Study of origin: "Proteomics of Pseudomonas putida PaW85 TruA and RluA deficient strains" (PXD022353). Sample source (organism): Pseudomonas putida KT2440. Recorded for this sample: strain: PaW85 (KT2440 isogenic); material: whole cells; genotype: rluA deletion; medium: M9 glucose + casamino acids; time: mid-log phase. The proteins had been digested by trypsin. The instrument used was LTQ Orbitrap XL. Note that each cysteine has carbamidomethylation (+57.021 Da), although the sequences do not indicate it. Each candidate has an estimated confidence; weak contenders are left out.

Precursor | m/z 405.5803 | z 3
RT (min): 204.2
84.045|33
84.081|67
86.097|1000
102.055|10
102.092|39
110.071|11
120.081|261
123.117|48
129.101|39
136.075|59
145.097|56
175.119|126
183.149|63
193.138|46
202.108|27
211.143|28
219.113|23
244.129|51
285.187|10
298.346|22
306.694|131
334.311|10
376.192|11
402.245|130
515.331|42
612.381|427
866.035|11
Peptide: TAAFVLPLLNR, 75%; alternatively TAAFVLPILNR, 25%
The I/L forms fit the peaks equally well.
Identified fragments for the first candidate:
86.097 → imm. L/I
120.081 → imm. F
145.097 → a2
175.119 → y1
183.149 → int. LP-CO
211.143 → int. LP
219.113 → int. AF
244.129 → b3
306.694 → y5²⁺
402.245 → y3
515.331 → y4
612.381 → y5